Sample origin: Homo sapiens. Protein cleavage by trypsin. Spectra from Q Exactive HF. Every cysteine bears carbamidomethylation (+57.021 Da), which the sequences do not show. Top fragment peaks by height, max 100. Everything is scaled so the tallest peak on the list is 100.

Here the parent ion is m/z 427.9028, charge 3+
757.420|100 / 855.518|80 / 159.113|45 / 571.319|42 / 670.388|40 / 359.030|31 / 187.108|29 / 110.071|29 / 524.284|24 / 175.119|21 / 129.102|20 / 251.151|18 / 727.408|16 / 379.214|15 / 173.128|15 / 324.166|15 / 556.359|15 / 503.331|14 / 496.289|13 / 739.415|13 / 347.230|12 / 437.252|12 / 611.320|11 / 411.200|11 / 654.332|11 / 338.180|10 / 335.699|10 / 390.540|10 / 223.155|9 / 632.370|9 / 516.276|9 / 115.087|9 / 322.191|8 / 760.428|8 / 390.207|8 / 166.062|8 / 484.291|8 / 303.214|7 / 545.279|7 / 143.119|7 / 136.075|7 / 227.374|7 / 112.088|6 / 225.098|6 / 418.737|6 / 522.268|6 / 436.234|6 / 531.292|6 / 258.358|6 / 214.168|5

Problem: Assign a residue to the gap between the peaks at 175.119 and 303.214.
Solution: The two peaks differ by 128.095; this matches lysine (K), residue mass 128.095.

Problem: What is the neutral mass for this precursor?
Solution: M = (m/z − 1.00728) × 3 = 1280.687 Da.

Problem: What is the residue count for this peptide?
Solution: Its length is 11 residues.

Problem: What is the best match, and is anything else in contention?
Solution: LHAAEQESLKR (prob. 99%)

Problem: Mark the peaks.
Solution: imm(H) = 110.07; y1 = 175.12; b2 = 251.15; y4 = 503.33; y10^3 M+1 = 390.54; a2 = 223.16; y5 = 632.37; y9^2 = 516.28; b3 = 322.19; y6 = 760.43; y10^3 = 390.21; y2 = 303.21; imm(R-17) = 112.09; b5 = 522.27; y7-18^2 = 436.23